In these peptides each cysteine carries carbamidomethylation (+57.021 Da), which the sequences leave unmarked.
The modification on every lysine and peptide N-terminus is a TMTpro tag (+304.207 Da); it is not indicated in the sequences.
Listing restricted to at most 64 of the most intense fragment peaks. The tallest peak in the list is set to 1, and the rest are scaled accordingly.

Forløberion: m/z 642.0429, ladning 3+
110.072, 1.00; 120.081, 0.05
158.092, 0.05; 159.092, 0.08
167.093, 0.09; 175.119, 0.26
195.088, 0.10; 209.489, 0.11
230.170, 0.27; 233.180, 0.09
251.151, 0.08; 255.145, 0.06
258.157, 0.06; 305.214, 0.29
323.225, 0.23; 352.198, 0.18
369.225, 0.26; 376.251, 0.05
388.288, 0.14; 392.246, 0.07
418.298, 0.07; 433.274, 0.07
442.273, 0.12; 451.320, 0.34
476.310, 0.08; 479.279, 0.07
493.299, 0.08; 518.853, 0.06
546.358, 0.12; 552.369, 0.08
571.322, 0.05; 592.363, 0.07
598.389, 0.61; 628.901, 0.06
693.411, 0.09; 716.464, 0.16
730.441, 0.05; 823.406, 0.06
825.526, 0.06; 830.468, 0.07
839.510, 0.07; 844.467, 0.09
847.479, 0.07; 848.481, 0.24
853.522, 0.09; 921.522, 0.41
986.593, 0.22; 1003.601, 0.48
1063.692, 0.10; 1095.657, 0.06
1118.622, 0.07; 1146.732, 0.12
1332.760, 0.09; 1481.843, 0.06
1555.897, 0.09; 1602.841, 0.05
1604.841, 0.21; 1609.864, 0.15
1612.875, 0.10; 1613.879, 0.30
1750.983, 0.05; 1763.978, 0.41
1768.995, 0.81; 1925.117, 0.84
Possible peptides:
#1 SSITLDW(+15.99)KPPR: 90%
Mods: oxidation on W7
Intensity explained: 24%
Bonds covered: 8 of 10
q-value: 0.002
Source protein: Titin (TTN, A0A9F5I8Y1)
Position in protein: 14605-14615
Species: Python bivittatus
Residues the ladder does not order: W7-K8
Annotation:
mz,ion
158.092,y1-NH3
159.092,immonium W
175.119,y1
255.145,y2-NH3
305.214,whole tag
352.198,y3-NH3
369.225,y3
392.246,b1
479.279,b2
592.363,b3
693.411,b4
921.522,b6
1003.601,y5
1118.622,y6
1332.760,y8
1555.897,b8

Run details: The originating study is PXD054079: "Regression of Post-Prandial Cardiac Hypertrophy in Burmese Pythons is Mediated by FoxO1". organism=Python bivittatus. Sample details: material: heart ventricle tissue; mixed: pooled feeding timepoints (TMT multiplex). The peptides result from digestion with trypsin. Analysis was carried out on Q Exactive HF-X. Note that fragments of known charge are reported as if singly charged.